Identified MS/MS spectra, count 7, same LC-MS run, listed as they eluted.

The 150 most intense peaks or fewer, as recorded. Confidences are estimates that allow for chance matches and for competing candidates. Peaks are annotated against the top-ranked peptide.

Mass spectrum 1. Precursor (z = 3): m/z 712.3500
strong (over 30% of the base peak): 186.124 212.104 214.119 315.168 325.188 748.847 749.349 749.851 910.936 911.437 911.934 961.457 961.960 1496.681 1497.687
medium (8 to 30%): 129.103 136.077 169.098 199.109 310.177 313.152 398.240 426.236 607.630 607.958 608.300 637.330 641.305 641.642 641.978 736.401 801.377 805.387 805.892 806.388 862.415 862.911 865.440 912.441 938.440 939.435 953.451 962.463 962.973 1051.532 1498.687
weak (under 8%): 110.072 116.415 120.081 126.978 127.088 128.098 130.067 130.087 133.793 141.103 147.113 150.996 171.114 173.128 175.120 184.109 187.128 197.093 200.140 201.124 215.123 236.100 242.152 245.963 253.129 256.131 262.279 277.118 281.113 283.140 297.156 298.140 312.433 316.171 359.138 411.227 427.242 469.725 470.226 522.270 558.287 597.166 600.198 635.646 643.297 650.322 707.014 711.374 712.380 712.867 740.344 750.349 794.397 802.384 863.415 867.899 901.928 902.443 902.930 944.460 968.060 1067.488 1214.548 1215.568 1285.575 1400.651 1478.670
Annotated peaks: 147.113: y1; 310.177: y2; 411.227: y3; 558.287: y4; 801.377: y7; 938.440: y8; 469.725: y8^2+; 1067.488: y9; 1214.548: y10; 1285.575: y11; 643.297: y11^2+; 1496.681: y13; 748.847: y13^2+; 805.387: y14^2+; 862.415: y15^2+; 910.936: y16^2+; 607.630: y16^3+; 961.457: y17^2+; 641.305: y17^3+; 214.119: b2; 315.168: b3; 736.401: b7; 129.103: y1-H2O; 130.087: y1-NH3; 1478.670: y13-H2O; 901.928: y16-H2O^2+; 197.093: b2-NH3; 297.156: b3-H2O; 298.140: b3-NH3; 1051.532: b10-NH3; 186.124: a2; 171.114: TP-CO internal; 173.128: VT-CO internal; 184.109: PN-CO internal; 199.109: TP internal; 201.124: VT internal; 212.104: PN internal; 277.118: FE internal; 283.140: PNA internal; 313.152: TPN internal; 325.188: PNL internal; 426.236: TPNL internal; 110.072: imm(H); 120.081: imm(F); 136.077: imm(Y); 187.128: a2 isotope; 215.123: b2 isotope; 316.171: b3 isotope; 427.242: TPNL internal isotope; 470.226: y8^2+ isotope; 641.642: y17^3+ isotope; 641.978: y17^3+ 2nd isotope; 749.349: y13^2+ isotope; 749.851: y13^2+ 2nd isotope; 750.349: y13^2+ 3rd isotope; 802.384: y7 isotope; 805.892: y14^2+ isotope; 806.388: y14^2+ 2nd isotope; 862.911: y15^2+ isotope; 863.415: y15^2+ 2nd isotope; 911.437: y16^2+ isotope; 911.934: y16^2+ 2nd isotope; 912.441: y16^2+ 3rd isotope; 939.435: y8 isotope; 961.960: y17^2+ isotope; 962.463: y17^2+ 2nd isotope; 1497.687: y13 isotope; 1498.687: y13 2nd isotope
Plausible peptides: {"NVTPNLPNAFEHGGEFTYK": "99%"}
Order not shown by the fragments: N1-V2, G13-E15

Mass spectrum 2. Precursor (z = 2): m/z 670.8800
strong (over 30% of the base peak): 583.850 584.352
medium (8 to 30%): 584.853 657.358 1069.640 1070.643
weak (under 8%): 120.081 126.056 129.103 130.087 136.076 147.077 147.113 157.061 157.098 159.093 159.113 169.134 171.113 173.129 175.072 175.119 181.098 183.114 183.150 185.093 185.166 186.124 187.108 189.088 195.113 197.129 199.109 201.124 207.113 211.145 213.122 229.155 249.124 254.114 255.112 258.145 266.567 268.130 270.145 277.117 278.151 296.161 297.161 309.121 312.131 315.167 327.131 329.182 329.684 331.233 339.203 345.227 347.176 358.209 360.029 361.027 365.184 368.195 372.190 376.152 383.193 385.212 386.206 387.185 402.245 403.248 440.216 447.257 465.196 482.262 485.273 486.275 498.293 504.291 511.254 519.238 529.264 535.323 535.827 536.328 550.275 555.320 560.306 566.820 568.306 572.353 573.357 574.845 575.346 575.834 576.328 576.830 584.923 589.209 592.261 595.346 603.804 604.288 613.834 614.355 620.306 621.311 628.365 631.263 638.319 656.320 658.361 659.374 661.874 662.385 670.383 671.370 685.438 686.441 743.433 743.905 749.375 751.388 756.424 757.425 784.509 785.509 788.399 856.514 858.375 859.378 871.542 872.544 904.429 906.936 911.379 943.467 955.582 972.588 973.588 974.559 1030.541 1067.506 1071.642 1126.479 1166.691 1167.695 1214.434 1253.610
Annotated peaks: 175.119: y1; 345.227: y3; 402.245: y4; 572.353: y6; 685.438: y7; 784.509: y8; 871.542: y9; 972.588: y10; 1069.640: y11; 535.323: y11^2+; 1166.691: y12; 583.850: y12^2+; 175.072: b2; 656.320: b7; 574.845: y12-H2O^2+; 157.061: b2-H2O; 254.114: b3-H2O; 638.319: b7-H2O; 147.077: a2; 661.874: parent-H2O^2+; 157.098: SP-CO internal; 159.113: SV-CO internal; 171.113: LG internal; 181.098: PT-H2O internal; 185.093: SP internal; 187.108: SV internal; 189.088: TS internal; 195.113: PP internal; 199.109: PT internal; 278.151: PPT-H2O internal; 296.161: PPT internal; 383.193: SPPT internal; 385.212: PTSV internal; 482.262: PPTSV internal; 498.293: PTSVL internal; 555.320: PTSVLG internal; 595.346: PPTSVL internal; 403.248: y4 isotope; 535.827: y11^2+ isotope; 536.328: y11^2+ 2nd isotope; 573.357: y6 isotope; 575.346: y12-H2O^2+ isotope; 584.352: y12^2+ isotope; 584.853: y12^2+ 2nd isotope; 686.441: y7 isotope; 785.509: y8 isotope; 872.544: y9 isotope; 973.588: y10 isotope; 1070.643: y11 isotope; 1071.642: y11 2nd isotope; 1167.695: y12 isotope
Plausible peptides: {"SSPPTSVLGLGGLR": "99%"}
Order not shown by the fragments: G9-L10, G12-L13

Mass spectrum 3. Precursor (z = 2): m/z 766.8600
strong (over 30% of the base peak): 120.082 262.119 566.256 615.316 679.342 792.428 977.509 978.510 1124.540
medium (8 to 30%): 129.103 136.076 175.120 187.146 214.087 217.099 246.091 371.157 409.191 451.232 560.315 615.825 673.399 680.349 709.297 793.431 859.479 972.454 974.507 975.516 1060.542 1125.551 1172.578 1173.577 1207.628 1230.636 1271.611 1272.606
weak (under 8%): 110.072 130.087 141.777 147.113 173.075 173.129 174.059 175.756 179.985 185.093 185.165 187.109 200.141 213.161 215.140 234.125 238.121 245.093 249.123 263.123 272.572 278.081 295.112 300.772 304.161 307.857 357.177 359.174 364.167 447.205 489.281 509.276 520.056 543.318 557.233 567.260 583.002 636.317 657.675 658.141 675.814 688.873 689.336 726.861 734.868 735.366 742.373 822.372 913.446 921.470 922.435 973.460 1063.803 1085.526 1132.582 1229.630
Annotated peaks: 175.120: y1; 304.161: y2; 451.232: y3; 566.256: y4; 679.342: y5; 792.428: y6; 977.509: y8; 1124.540: y9; 1271.611: y10; 636.317: y10^2+; 262.119: b2; 409.191: b3; 1060.542: y9-CH4SO; 245.093: b2-NH3; 234.125: a2; 734.868: parent-CH4SO^2+; 295.112: FM(ox) internal; 120.082: imm(F); 263.123: b2 isotope; 567.260: y4 isotope; 680.349: y5 isotope; 735.366: parent-CH4SO^2+ isotope; 793.431: y6 isotope; 978.510: y8 isotope; 1125.551: y9 isotope; 1272.606: y10 isotope
Plausible peptides: {"FNFM(ox)GQLLDFER": "99%"}
Order not shown by the fragments: F1-N2, G5-Q6

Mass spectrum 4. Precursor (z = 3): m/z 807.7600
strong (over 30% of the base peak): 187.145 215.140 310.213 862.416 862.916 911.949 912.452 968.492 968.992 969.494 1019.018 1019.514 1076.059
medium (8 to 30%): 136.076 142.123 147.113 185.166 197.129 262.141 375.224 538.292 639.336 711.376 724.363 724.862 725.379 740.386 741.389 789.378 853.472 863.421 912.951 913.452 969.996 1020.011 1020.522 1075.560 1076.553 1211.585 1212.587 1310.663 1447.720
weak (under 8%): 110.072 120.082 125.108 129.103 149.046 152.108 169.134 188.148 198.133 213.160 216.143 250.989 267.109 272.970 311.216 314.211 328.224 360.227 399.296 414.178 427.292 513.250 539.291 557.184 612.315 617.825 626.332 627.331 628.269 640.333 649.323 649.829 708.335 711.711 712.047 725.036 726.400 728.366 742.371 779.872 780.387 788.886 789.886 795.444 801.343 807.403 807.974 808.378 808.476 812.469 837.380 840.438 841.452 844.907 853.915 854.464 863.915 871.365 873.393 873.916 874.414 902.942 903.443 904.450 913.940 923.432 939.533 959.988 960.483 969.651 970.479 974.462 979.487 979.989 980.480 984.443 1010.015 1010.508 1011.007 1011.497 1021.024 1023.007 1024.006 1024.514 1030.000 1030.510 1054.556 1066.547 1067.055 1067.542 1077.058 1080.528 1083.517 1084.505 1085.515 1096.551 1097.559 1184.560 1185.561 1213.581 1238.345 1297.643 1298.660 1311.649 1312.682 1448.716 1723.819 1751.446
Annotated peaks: 147.113: y1; 262.141: y2; 375.224: y3; 538.292: y4; 639.336: y5; 740.386: y6; 853.472: y7; 968.492: y8; 1096.551: y9; 1211.585: y10; 1310.663: y11; 1447.720: y12; 724.363: y12^2+; 788.886: y13^2+; 1723.819: y14; 862.416: y14^2+; 911.949: y15^2+; 1019.018: y17^2+; 1075.560: y18^2+; 841.452: b14^2+; 1024.006: b17^2+; 129.103: y1-H2O; 779.872: y13-H2O^2+; 853.915: y14-NH3^2+; 902.942: y15-H2O^2+; 903.443: y15-NH3^2+; 959.988: y16-NH3^2+; 1010.015: y17-H2O^2+; 1066.547: y18-H2O^2+; 1067.055: y18-NH3^2+; 185.166: LV-CO internal; 187.145: LT-CO internal; 197.129: LT-H2O internal; 213.160: LV internal; 215.140: LT internal; 267.109: EH internal; 310.213: LTL-H2O internal; 314.211: TLV internal; 328.224: LTL internal; 360.227: LVF internal; 414.178: FEH internal; 427.292: LTLV internal; 513.250: VFEH internal; 110.072: imm(H); 120.082: imm(F); 136.076: imm(Y); 188.148: LT-CO internal isotope; 198.133: LT-H2O internal isotope; 216.143: LT internal isotope; 311.216: LTL-H2O internal isotope; 539.291: y4 isotope; 640.333: y5 isotope; 724.862: y12^2+ isotope; 741.389: y6 isotope; 862.916: y14^2+ isotope; 863.421: y14^2+ 2nd isotope; 863.915: y14^2+ 3rd isotope; 912.452: y15^2+ isotope; 912.951: y15^2+ 2nd isotope; 913.452: y15^2+ 3rd isotope; 960.483: y16-NH3^2+ isotope; 969.494: y8 isotope; 1010.508: y17-H2O^2+ isotope; 1011.007: y17-H2O^2+ 2nd isotope; 1019.514: y17^2+ isotope; 1020.011: y17^2+ 2nd isotope; 1024.514: b17^2+ isotope; 1076.059: y18^2+ isotope; 1076.553: y18^2+ 2nd isotope; 1077.058: y18^2+ 3rd isotope; 1097.559: y9 isotope; 1212.587: y10 isotope; 1213.581: y10 2nd isotope; 1448.716: y12 isotope
Plausible peptides: {"TK(ac)LTLVFEHVDQDLTTYLDK": "95%", "(ac)-TKLTLVFEHVDQDLTTYLDK": "5%"}
Same sequence; the site is what is uncertain.
Order not shown by the fragments: T1-K2, T4-L5

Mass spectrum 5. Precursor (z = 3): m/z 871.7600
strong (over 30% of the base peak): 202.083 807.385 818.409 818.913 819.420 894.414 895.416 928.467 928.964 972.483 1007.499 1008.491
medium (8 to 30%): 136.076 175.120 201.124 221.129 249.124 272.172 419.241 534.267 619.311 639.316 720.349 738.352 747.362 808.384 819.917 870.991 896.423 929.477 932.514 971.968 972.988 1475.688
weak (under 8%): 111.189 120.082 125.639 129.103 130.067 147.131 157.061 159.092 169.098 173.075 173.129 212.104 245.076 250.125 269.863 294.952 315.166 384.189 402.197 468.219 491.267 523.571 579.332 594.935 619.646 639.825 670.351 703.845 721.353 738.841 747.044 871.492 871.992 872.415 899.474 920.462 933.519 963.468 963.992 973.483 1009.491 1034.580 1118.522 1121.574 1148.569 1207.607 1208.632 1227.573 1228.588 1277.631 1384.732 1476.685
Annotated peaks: 175.120: y1; 272.172: y2; 419.241: y3; 534.267: y4; 720.349: y5; 807.385: y6; 894.414: y7; 1007.499: y8; 1207.607: y10; 249.124: b2; 932.514: b8; 1277.631: b11; 639.316: b11^2+; 703.845: b12^2+; 747.362: b13^2+; 1475.688: b13-H2O; 738.352: b13-H2O^2+; 738.841: b13-NH3^2+; 221.129: a2; 173.129: SL-CO internal; 201.124: SL internal; 245.076: DE internal; 120.082: imm(F); 159.092: imm(W); 250.125: b2 isotope; 721.353: y5 isotope; 808.384: y6 isotope; 895.416: y7 isotope; 896.423: y7 2nd isotope; 933.519: b8 isotope; 1476.685: b13-H2O isotope
Plausible peptides: {"TFIDKVDLTDEESLLSSWDFPR": "99%"}
Order not shown by the fragments: T1-F2, I3-L8, T9-E11

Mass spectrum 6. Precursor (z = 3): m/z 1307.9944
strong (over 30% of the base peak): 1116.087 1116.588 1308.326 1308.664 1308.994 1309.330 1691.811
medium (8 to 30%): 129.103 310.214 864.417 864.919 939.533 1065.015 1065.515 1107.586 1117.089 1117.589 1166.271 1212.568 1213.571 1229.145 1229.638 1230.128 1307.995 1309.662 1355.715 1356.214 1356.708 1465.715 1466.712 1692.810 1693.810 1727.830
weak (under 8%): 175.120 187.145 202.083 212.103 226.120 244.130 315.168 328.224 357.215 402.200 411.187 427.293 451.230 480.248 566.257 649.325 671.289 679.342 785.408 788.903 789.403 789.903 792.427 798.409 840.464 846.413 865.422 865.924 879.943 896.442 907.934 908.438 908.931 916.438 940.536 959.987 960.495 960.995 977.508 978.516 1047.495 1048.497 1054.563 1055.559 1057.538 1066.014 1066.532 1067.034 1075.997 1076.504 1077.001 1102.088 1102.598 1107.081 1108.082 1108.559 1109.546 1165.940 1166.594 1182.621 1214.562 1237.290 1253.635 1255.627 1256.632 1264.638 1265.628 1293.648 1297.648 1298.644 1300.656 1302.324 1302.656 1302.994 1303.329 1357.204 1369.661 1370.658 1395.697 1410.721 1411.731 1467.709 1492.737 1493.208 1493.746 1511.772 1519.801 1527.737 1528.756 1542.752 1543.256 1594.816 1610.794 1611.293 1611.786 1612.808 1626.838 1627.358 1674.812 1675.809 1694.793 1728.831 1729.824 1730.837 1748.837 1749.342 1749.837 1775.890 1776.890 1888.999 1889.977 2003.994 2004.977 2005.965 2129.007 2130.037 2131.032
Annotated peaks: 671.289: y5; 1212.568: y10; 1465.715: y13; 1691.811: y15; 846.413: y15^2+; 959.987: y17^2+; 1674.812: y29^2+; 328.224: b3; 427.293: b4; 840.464: b7; 939.533: b8; 1054.563: b9; 1182.621: b10; 1297.648: b11; 649.325: b11^2+; 1410.721: b12; 1511.772: b13; 1775.890: b15; 2003.994: b17; 1116.087: b19^2+; 1229.145: b21^2+; 1355.715: b24^2+; 2130.037: y19-NH3; 310.214: b3-H2O; 1594.816: b14-H2O; 798.409: b14-NH3^2+; 879.943: b15-NH3^2+; 1057.538: b18-H2O^2+; 1107.081: b19-H2O^2+; 1107.586: b19-NH3^2+; 187.145: a2; 1302.324: parent-NH3^3+; 1307.995: parent^3+; 244.130: DK internal; 357.215: LDK internal; 480.248: PEPGV internal; 940.536: b8 isotope; 960.495: y17^2+ isotope; 960.995: y17^2+ 2nd isotope; 1055.559: b9 isotope; 1108.082: b19-NH3^2+ isotope; 1116.588: b19^2+ isotope; 1117.089: b19^2+ 2nd isotope; 1117.589: b19^2+ 3rd isotope; 1213.571: y10 isotope; 1229.638: b21^2+ isotope; 1298.644: b11 isotope; 1302.656: parent-NH3^3+ isotope; 1302.994: parent-NH3^3+ 2nd isotope; 1303.329: parent-NH3^3+ 3rd isotope; 1308.326: parent^3+ isotope; 1308.664: parent^3+ 2nd isotope; 1308.994: parent^3+ 3rd isotope; 1356.214: b24^2+ isotope; 1356.708: b24^2+ 2nd isotope; 1357.204: b24^2+ 3rd isotope; 1411.731: b12 isotope; 1466.712: y13 isotope; 1467.709: y13 2nd isotope; 1692.810: y15 isotope; 1693.810: y15 2nd isotope; 1776.890: b15 isotope; 2131.032: y19-NH3 isotope
Plausible peptides: {"LTLVFEHVDQDLTTYLDKVPEPGVPTETIKDMMF": "99%"}
Order not shown by the fragments: L1-L3, E6-H7, T14-Y15, L16-D17, K18-V19, P20-E21, P22-V24, P25-I29, K30-F34

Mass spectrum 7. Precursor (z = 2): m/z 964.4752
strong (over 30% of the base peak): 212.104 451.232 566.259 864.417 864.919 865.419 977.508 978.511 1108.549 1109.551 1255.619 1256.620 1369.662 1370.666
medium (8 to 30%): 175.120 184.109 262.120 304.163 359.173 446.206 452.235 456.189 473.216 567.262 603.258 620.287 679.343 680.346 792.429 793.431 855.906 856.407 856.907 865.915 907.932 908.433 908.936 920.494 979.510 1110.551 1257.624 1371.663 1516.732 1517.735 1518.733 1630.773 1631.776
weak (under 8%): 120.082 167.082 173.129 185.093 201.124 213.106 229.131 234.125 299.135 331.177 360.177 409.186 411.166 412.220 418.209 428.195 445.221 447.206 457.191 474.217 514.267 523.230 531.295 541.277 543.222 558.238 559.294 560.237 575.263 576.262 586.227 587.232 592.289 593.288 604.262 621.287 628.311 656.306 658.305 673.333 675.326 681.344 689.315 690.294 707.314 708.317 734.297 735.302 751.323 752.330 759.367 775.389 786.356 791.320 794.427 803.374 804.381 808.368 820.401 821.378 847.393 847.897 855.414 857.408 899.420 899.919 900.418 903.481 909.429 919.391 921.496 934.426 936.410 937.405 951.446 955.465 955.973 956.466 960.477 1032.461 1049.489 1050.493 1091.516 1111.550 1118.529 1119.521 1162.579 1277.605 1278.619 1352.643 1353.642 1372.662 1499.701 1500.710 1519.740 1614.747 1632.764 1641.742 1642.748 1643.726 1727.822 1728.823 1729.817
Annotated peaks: 175.120: y1; 304.163: y2; 451.232: y3; 566.259: y4; 679.343: y5; 792.429: y6; 920.494: y7; 977.508: y8; 1108.549: y9; 1255.619: y10; 628.311: y10^2+; 1369.662: y11; 1516.732: y12; 1630.773: y13; 1727.822: y14; 864.417: y14^2+; 907.932: y15^2+; 201.124: b2; 412.220: b4; 559.294: b5; 673.333: b6; 820.401: b7; 951.446: b8; 960.477: y8-NH3; 1091.516: y9-NH3; 1352.643: y11-NH3; 1499.701: y12-NH3; 855.414: y14-H2O^2+; 855.906: y14-NH3^2+; 899.420: y15-NH3^2+; 541.277: b5-H2O; 656.306: b6-NH3; 803.374: b7-NH3; 173.129: a2; 531.295: a5; 955.465: parent-H2O^2+; 167.082: SP-H2O internal; 184.109: PN-CO internal; 185.093: SP internal; 212.104: PN internal; 234.125: NF-CO internal; 262.120: NF internal; 299.135: SPN internal; 359.173: PNF internal; 409.186: FNF internal; 446.206: SPNF internal; 473.216: PNFN internal; 523.230: NFNF internal; 620.287: PNFNF internal; 751.323: PNFNFM internal; 120.082: imm(F); 213.106: PN internal isotope; 360.177: PNF internal isotope; 447.206: SPNF internal isotope; 452.235: y3 isotope; 474.217: PNFN internal isotope; 567.262: y4 isotope; 621.287: PNFNF internal isotope; 680.346: y5 isotope; 681.344: y5 2nd isotope; 752.330: PNFNFM internal isotope; 793.431: y6 isotope; 794.427: y6 2nd isotope; 804.381: b7-NH3 isotope; 856.407: y14-NH3^2+ isotope; 856.907: y14-NH3^2+ 2nd isotope; 857.408: y14-NH3^2+ 3rd isotope; 864.919: y14^2+ isotope; 865.419: y14^2+ 2nd isotope; 865.915: y14^2+ 3rd isotope; 899.919: y15-NH3^2+ isotope; 900.418: y15-NH3^2+ 2nd isotope; 908.433: y15^2+ isotope; 908.936: y15^2+ 2nd isotope; 909.429: y15^2+ 3rd isotope; 921.496: y7 isotope; 955.973: parent-H2O^2+ isotope; 978.511: y8 isotope; 979.510: y8 2nd isotope; 1109.551: y9 isotope; 1110.551: y9 2nd isotope; 1111.550: y9 3rd isotope; 1256.620: y10 isotope; 1257.624: y10 2nd isotope; 1353.642: y11-NH3 isotope; 1370.666: y11 isotope; 1371.663: y11 2nd isotope; 1372.662: y11 3rd isotope; 1500.710: y12-NH3 isotope; 1517.735: y12 isotope; 1518.733: y12 2nd isotope; 1519.740: y12 3rd isotope; 1631.776: y13 isotope; 1728.823: y14 isotope; 1729.817: y14 2nd isotope
Plausible peptides: {"ISPNFNFMGQLLDFER": "99%"}
Order not shown by the fragments: none

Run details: Material from Homo sapiens was analysed. These are HCD spectra.